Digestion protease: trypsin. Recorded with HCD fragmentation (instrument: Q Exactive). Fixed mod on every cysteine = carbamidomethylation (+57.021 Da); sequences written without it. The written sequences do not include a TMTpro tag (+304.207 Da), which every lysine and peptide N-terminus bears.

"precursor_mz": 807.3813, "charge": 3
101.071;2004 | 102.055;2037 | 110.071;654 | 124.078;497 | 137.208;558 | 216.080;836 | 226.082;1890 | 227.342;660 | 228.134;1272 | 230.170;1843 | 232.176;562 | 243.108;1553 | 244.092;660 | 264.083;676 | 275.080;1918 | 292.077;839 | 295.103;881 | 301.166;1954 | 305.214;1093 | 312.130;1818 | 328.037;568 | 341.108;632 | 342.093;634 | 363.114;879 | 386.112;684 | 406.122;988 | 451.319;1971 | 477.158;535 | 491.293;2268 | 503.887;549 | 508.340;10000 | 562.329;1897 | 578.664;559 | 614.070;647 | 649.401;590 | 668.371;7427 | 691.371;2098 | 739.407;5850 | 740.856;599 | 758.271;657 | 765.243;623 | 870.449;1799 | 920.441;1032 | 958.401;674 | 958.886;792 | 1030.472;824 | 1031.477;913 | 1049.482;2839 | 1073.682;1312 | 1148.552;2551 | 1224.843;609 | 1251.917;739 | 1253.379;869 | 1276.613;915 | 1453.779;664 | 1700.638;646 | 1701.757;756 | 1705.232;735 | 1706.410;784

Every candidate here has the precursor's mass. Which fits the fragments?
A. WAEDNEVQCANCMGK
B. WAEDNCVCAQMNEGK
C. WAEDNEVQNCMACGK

C fits best.

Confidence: firm, 99%
Fragment matches: {"y1": 451.319, "y2": 508.340, "y3": 668.371, "y4": 739.407, "y5": 870.449, "y6": 1030.472, "b1": 491.293, "b2": 562.329, "b3": 691.371, "b5": 920.441, "b6": 1049.482, "b7": 1148.552, "b8": 1276.613, "b6-H2O": 1031.477, "int NE-H2O": 226.082, "int VQ": 228.134, "int QN": 243.108, "int NE": 244.092, "int CM-CO": 264.083, "int NC": 275.080, "int CM": 292.077, "int CMA": 363.114, "int NCM": 406.122, "int NCMA": 477.158, "imm Q": 101.071, "imm E": 102.055, "whole tag": 305.214}